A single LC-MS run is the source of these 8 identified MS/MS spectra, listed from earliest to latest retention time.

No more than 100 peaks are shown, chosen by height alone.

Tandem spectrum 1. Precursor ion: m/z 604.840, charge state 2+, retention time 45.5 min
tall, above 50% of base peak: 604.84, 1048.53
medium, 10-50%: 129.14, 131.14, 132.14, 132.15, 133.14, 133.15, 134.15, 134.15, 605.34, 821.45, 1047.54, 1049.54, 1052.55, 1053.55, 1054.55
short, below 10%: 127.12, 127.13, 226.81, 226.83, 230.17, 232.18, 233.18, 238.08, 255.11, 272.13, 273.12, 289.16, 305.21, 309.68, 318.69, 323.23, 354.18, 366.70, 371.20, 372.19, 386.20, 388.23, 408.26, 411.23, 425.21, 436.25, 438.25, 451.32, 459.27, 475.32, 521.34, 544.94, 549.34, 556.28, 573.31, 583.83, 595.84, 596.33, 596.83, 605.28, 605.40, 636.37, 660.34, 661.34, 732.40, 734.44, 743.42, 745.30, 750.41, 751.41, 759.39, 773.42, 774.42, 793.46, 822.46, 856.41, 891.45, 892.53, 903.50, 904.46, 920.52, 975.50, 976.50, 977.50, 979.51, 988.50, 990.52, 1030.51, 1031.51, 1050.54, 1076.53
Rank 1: [TMTpro]-MISNAVNR
Conf.: secure, 99%
Close rivals: none
Annotated peaks: tag reporter (127.12); tag reporter (127.13); tag reporter (129.14); tag reporter (131.14); tag reporter (132.14); tag reporter (132.15); tag reporter (133.14); tag reporter (133.15); tag reporter (134.15); tag reporter (134.15); SNA-H2O internal (255.11); y2-NH3 (272.13); SNA internal (273.12); y2 (289.16); whole tag (305.21); y3-NH3 (371.20); SNAV internal (372.19); ISNA internal (386.20); y3 (388.23); a1 (408.26); b1 (436.25); y4 (459.27); a2 (521.34); b2 (549.34); y5-NH3 (556.28); y5 (573.31); precursor-H2O^2 (595.84); precursor-NH3^2 (596.33); precursor-NH3^2 M+1 (596.83); precursor^2 (604.84); precursor^2 M+1 (605.34); b3 (636.37); y6 (660.34); y6 M+1 (661.34); b4-H2O (732.40); b4 (750.41); y7 (773.42); y7 M+1 (774.42); a5 (793.46); b5 (821.45); b5 M+1 (822.46); a6 (892.53); b6-NH3 (903.50); b6 (920.52)

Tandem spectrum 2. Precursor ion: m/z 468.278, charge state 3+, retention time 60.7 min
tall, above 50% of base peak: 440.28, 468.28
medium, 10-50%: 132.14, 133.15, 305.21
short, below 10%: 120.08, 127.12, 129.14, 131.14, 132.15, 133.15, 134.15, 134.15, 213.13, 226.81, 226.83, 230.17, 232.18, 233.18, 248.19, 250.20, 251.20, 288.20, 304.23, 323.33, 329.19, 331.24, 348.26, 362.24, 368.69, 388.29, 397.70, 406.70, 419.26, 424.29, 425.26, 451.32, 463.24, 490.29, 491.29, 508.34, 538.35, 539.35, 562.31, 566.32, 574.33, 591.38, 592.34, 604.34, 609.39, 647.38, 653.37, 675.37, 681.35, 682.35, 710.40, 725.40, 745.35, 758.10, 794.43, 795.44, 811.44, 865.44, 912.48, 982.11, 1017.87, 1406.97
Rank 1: [TMTpro]-NFDLASK[TMTpro]
Conf.: probable, 90%
Close rivals: none
Annotated peaks: imm(F) (120.08); tag reporter (127.12); tag reporter (129.14); tag reporter (131.14); tag reporter (132.14); tag reporter (132.15); tag reporter (133.15); tag reporter (133.15); tag reporter (134.15); tag reporter (134.15); whole tag (305.21); b1 (419.26); y1 (451.32); precursor^3 (468.28); y2 (538.35); y2 M+1 (539.35); b2 (566.32); y3-H2O (591.38); y3 (609.39); b3 (681.35); b3 M+1 (682.35); b4 (794.43); b4 M+1 (795.44)

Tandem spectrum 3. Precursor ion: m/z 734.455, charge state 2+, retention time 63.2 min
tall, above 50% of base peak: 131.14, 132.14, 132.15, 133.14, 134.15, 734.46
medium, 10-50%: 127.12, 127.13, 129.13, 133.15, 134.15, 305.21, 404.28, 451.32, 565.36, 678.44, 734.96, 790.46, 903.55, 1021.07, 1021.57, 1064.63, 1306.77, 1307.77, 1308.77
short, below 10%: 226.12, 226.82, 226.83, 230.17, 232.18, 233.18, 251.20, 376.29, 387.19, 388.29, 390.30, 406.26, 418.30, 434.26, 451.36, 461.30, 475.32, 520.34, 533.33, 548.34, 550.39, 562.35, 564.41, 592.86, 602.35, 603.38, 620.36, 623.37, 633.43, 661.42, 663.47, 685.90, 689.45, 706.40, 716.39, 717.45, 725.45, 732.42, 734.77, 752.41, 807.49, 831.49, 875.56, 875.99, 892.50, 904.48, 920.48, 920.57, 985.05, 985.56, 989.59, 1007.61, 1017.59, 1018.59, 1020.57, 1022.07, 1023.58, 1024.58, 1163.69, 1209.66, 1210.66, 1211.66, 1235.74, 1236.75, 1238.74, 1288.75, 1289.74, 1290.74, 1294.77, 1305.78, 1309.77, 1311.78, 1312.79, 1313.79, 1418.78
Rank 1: [TMTpro]-VGSLEINK[TMTpro]
Conf.: secure, 99%
Close rivals: none
Annotated peaks: tag reporter (127.12); tag reporter (127.13); tag reporter (129.13); tag reporter (131.14); tag reporter (132.14); tag reporter (132.15); tag reporter (133.14); tag reporter (133.15); tag reporter (134.15); tag reporter (134.15); whole tag (305.21); a1 (376.29); GSLE internal (387.19); b1 (404.28); y1 (451.32); b2 (461.30); a3 (520.34); b3 (548.34); y2 (565.36); a4 (633.43); b4 (661.42); y3 (678.44); precursor-H2O^2 (725.45); precursor^2 (734.46); precursor^2 M+1 (734.96); b5 (790.46); y4 (807.49); b6 (903.55); y5 (920.57); y6-H2O (989.59); y6 (1007.61); b7 (1017.59); b7 M+1 (1018.59); y7 (1064.63)

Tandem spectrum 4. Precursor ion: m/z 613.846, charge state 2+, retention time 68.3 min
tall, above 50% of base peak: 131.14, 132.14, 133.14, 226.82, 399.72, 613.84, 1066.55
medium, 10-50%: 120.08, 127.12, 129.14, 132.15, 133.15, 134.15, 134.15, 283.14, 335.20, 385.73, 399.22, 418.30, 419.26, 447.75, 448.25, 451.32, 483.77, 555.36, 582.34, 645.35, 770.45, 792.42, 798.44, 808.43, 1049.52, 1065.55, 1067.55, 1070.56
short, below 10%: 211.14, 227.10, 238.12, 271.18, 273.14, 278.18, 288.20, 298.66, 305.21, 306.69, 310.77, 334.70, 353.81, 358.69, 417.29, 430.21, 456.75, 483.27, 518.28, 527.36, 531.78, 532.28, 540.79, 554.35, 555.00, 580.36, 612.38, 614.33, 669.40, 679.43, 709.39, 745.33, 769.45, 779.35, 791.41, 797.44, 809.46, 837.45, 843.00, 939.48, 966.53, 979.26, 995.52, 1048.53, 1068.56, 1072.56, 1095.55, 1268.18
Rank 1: [TMTpro]-NPEFFIR
Conf.: probable, 85%
Close rivals: none
Annotated peaks: imm(F) (120.08); tag reporter (127.12); tag reporter (129.14); tag reporter (131.14); tag reporter (132.14); tag reporter (132.15); tag reporter (133.14); tag reporter (133.15); tag reporter (134.15); tag reporter (134.15); y2-NH3 (271.18); y2 (288.20); whole tag (305.21); b1 (419.26); y4 (582.34); precursor^2 (613.84); b3 (645.35); y6-NH3 (791.41); b4 (792.42); y6 (808.43); b5 (939.48)

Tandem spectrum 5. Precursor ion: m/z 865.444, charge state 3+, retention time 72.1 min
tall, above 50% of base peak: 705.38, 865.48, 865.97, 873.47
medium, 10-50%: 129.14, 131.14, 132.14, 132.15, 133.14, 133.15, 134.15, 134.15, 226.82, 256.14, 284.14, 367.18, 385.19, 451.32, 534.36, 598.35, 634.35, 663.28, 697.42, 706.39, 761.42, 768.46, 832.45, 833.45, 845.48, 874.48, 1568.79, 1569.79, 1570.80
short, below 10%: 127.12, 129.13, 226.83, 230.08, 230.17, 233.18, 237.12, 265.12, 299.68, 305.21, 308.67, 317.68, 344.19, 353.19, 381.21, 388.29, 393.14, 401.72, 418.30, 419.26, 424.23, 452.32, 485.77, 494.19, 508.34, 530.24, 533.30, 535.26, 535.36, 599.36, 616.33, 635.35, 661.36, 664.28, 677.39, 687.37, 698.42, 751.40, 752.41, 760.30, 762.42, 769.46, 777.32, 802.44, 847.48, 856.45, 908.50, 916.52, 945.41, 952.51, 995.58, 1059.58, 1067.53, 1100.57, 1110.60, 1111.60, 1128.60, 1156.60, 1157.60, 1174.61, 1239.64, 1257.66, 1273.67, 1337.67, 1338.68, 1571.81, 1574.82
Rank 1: [TMTpro]-NNTAPAPWTYDNIAYM[Oxidation]K[TMTpro]
Conf.: secure, 99%
Close rivals: none
Annotated peaks: tag reporter (127.12); tag reporter (129.13); tag reporter (129.14); tag reporter (131.14); tag reporter (132.14); tag reporter (132.15); tag reporter (133.14); tag reporter (133.15); tag reporter (134.15); tag reporter (134.15); DN internal (230.08); TY-CO internal (237.12); PW-CO internal (256.14); TY internal (265.12); PW internal (284.14); y2^2 (299.68); whole tag (305.21); PWT-H2O internal (367.18); y3^2 (381.21); PWT internal (385.19); YDN internal (393.14); b1 (419.26); y1 (451.32); y1 M+1 (452.32); TYDN internal (494.19); b2 (533.30); y2-CH4SO (534.36); y2-CH4SO M+1 (535.36); y2 (598.35); y2 M+1 (599.36); b3-H2O (616.33); b3 (634.35); b3 M+1 (635.35); PWTYD internal (663.28); PWTYD internal M+1 (664.28); a4 (677.39); b4-H2O (687.37); y3-CH4SO (697.42); y3-CH4SO M+1 (698.42); b4 (705.38); b4 M+1 (706.39); y3 (761.42); y3 M+1 (762.42); y4-CH4SO (768.46); y4-CH4SO M+1 (769.46); PWTYDN internal (777.32); b5 (802.44); y4 (832.45); y4 M+1 (833.45); a6 (845.48); b6 (873.47); b6 M+1 (874.48); b7-H2O (952.51); y6 (1059.58); y7-CH4SO (1110.60); a8 (1128.60); b8 (1156.60); b8 M+1 (1157.60); y7 (1174.61); b9-H2O (1239.64); b9 (1257.66); y8-CH4SO (1273.67); y8 (1337.67); y8 M+1 (1338.68)

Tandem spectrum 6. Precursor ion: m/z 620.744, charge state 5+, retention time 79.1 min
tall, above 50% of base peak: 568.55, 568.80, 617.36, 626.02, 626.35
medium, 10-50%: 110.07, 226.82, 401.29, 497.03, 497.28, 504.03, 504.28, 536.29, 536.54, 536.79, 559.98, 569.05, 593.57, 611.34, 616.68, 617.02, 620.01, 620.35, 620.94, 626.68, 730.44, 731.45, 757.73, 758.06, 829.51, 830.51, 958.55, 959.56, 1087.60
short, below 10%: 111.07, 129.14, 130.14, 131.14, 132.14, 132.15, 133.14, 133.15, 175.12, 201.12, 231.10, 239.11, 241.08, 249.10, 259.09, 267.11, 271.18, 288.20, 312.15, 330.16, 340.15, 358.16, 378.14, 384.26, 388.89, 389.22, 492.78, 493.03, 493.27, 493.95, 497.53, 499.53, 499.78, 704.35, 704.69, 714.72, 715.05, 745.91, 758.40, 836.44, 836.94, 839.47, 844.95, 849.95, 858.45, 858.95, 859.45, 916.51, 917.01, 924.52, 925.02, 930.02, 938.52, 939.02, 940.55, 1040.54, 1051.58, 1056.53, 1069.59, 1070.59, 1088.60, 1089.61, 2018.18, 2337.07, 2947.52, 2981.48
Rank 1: [TMTpro]-FVDRGERPFVLGPTHEEVITDLIR
Conf.: probable, 90%
Close rivals: none
Annotated peaks: imm(H) (110.07); imm(H) M+1 (111.07); tag reporter (129.14); tag reporter (130.14); tag reporter (131.14); tag reporter (132.14); tag reporter (132.15); tag reporter (133.14); tag reporter (133.15); y1 (175.12); EE-CO internal (231.10); TH internal (239.11); EE-H2O internal (241.08); HE-H2O internal (249.10); EE internal (259.09); HE internal (267.11); y2-NH3 (271.18); y2 (288.20); ITD-H2O internal (312.15); ITD internal (330.16); EEV-H2O internal (340.15); EEV internal (358.16); y3-NH3 (384.26); b7^3 (388.89); b7^3 M+1 (389.22); y3 (401.29); b12^3 (559.98); y5 (617.36); b14^3 (626.02); b14^3 M+1 (626.35); b14^3 M+2 (626.68); b16^3 (714.72); b16^3 M+1 (715.05); y6 (730.44); y6 M+1 (731.45); b10-NH3^2 (745.91); b17^3 (757.73); b17^3 M+1 (758.06); b17^3 M+2 (758.40); y7 (829.51); y7 M+1 (830.51); b12^2 (839.47); b14^2 (938.52); b14^2 M+1 (939.02); y8-H2O (940.55); y8 (958.55); y8 M+1 (959.56); y9-H2O (1069.59); y9-H2O M+1 (1070.59); y9 (1087.60); y9 M+1 (1088.60); y9 M+2 (1089.61)

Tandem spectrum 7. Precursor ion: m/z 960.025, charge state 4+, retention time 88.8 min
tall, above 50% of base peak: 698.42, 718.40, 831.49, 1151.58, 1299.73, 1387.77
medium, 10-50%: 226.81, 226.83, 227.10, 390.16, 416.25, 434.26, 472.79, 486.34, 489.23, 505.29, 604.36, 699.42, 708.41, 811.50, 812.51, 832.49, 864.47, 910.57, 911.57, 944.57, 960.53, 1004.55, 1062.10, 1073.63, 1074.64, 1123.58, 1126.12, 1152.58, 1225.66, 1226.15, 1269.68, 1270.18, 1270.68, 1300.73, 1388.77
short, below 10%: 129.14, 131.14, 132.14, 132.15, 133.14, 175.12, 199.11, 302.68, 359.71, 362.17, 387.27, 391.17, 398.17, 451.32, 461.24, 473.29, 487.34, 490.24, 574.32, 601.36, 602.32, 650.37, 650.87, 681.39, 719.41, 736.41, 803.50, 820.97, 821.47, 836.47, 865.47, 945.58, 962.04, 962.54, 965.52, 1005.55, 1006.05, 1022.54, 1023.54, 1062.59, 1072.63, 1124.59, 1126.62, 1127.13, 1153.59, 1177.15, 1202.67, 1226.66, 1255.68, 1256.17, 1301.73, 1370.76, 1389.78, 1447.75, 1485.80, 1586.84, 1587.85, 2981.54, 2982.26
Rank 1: [TMTpro]-EAVNLIQSLDPRPGQSIQTGEPEYVIPDVLVR
Conf.: secure, 99%
Close rivals: none
Annotated peaks: tag reporter (129.14); tag reporter (131.14); tag reporter (132.14); tag reporter (132.15); tag reporter (133.14); y1 (175.12); EP-CO internal (199.11); EP internal (227.10); y3 (387.27); PEY internal (390.16); PEY internal M+1 (391.17); b1 (434.26); y4 (486.34); y4 M+1 (487.34); PEYV internal (489.23); PEYV internal M+1 (490.24); b2 (505.29); y5 (601.36); PEYVI internal (602.32); b3 (604.36); y11^2 (650.37); y11^2 M+1 (650.87); y6-NH3 (681.39); y6 (698.42); y6 M+1 (699.42); b4 (718.40); b4 M+1 (719.41); a5 (803.50); y7 (811.50); y7 M+1 (812.51); b12^2 (820.97); b12^2 M+1 (821.47); b5 (831.49); b5 M+1 (832.49); y8 (910.57); y8 M+1 (911.57); b6 (944.57); b6 M+1 (945.58); b15^2 (962.04); b15^2 M+1 (962.54); b17^2 (1062.10); b17^2 M+1 (1062.59); b7 (1072.63); y9 (1073.63); y9 M+1 (1074.64); b18^2 (1126.12); b18^2 M+1 (1126.62); b18^2 M+2 (1127.13); y10 (1202.67); y22^2 (1225.66); y22^2 M+1 (1226.15); y22^2 M+2 (1226.66); b21^2 (1269.68); b21^2 M+1 (1270.18); b21^2 M+2 (1270.68); y11 (1299.73); y11 M+1 (1300.73); y11 M+2 (1301.73); b10-NH3 (1370.76); b10 (1387.77); b10 M+1 (1388.77); b10 M+2 (1389.78); y13 (1485.80); y14 (1586.84); y14 M+1 (1587.85)

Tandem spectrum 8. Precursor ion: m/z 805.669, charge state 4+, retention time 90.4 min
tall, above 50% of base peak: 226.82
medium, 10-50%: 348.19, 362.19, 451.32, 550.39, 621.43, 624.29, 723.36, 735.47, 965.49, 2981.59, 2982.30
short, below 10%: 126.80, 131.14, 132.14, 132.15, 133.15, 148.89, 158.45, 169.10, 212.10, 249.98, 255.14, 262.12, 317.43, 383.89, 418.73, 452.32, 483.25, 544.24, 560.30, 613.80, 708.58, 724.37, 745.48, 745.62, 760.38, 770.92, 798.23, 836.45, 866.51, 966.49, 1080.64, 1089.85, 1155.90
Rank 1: [TMTpro]-GM[Oxidation]DVLEFGGIEPNPAYETLMNAVK[TMTpro]
Conf.: probable, 90%
Close rivals: none
Annotated peaks: tag reporter (131.14); tag reporter (132.14); tag reporter (132.15); tag reporter (133.15); PA internal (169.10); PN internal (212.10); FGG internal (262.12); y1 (451.32); y1 M+1 (452.32); y2 (550.39); b3-CH4SO (560.30); y3 (621.43); b3 (624.29); b4 (723.36); b4 M+1 (724.37); y4 (735.47); y11^2 (770.92); b5 (836.45); y5 (866.51); b6 (965.49); b6 M+1 (966.49); y7 (1080.64)

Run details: Proteins were subjected to digestion with trypsin. Acquired on Orbitrap Fusion Lumos.